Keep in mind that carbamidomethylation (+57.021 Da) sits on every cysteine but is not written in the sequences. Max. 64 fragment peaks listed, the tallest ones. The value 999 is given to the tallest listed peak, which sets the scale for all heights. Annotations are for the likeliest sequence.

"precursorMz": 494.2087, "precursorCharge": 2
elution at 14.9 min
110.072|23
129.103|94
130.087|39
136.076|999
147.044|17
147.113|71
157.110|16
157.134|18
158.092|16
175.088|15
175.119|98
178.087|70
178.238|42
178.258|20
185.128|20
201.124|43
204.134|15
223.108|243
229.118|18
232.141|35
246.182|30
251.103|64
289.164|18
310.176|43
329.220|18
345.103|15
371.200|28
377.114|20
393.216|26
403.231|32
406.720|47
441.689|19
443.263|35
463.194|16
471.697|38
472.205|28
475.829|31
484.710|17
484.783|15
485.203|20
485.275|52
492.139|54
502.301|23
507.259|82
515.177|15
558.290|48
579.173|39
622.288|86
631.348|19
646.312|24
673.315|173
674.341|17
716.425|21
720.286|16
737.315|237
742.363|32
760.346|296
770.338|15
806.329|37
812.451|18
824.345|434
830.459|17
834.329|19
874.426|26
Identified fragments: y1 +K (147.113); y2 +V (246.182); y3 +M(+15.99) (393.216); y4 +N (507.259); y5 +D (622.288); y6 +D (737.315); y7 +S (824.345); b2 +YS (251.103); y1-H2O (129.103); y1-NH3 (130.087); y3-CH4SO (329.220); y4-CH4SO (443.263); y5-CH4SO (558.290); y6-CH4SO (673.315); y6-NH3 (720.286); y7-CH4SO (760.346); y7-H2O (806.329); a2 (223.108); prec-H2O 2+ (485.203); int. DDN (345.103); int. DNM(+15.99) (377.114); int. DDNM(+15.99) (492.139); Y immonium (136.076)
Interpretation: YSDDNM(+15.99)VK
Match confidence: 99%
Modifications: oxidation on M6
Molecular formula: C40H62N10O17S
Error: +1.4 ppm
Bonds covered: 7 of 7

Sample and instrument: Sample origin: Moorella thermoacetica ATCC 39073. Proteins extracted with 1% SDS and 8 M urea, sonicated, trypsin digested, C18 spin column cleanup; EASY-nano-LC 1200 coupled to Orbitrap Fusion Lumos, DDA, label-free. Sample conditions: strain: ATCC 39073. The digest was prepared with trypsin. Run on Orbitrap Fusion Lumos, fragmented with HCD.